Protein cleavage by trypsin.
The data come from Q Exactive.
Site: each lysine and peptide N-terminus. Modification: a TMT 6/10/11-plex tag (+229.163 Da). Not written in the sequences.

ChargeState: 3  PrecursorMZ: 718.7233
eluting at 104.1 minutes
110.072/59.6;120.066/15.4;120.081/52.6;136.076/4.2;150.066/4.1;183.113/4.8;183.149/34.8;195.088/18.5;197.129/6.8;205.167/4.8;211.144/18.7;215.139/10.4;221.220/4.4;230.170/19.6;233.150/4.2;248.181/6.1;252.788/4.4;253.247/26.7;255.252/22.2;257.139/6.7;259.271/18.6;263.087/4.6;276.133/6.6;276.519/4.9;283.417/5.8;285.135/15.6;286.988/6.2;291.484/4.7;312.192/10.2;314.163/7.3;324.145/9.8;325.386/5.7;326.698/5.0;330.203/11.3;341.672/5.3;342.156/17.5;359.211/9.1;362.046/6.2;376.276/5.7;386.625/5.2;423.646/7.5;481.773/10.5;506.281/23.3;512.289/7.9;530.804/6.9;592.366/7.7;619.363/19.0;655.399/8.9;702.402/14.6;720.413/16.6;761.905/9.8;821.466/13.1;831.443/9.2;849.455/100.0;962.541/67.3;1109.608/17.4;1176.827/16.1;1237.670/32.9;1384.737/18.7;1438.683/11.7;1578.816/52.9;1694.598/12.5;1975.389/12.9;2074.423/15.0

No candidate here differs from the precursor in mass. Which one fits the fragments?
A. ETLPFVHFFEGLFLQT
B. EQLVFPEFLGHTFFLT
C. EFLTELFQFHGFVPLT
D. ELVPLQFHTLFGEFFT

C, which is EFLTELFQFHGFVPLT.

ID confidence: 0.99
Fragment ions: 110.072: immonium H, 120.066: y1, 120.081: immonium F, 183.149: internal PL-CO, 195.088: internal HG, 197.129: internal VP, 211.144: internal PL, 215.139: y2-H2O, 230.170: tag ion, 233.150: y2, 257.139: internal FH-CO, 276.133: internal FQ, 285.135: internal FH, 312.192: y3-H2O, 330.203: y3, 342.156: internal FHG, 359.211: b1, 506.281: b2, 619.363: b3, 702.402: b4-H2O, 720.413: b4, 821.466: a5, 831.443: b5-H2O, 849.455: b5, 962.541: b6, 1109.608: b7, 1237.670: b8, 1384.737: b9, 1578.816: b11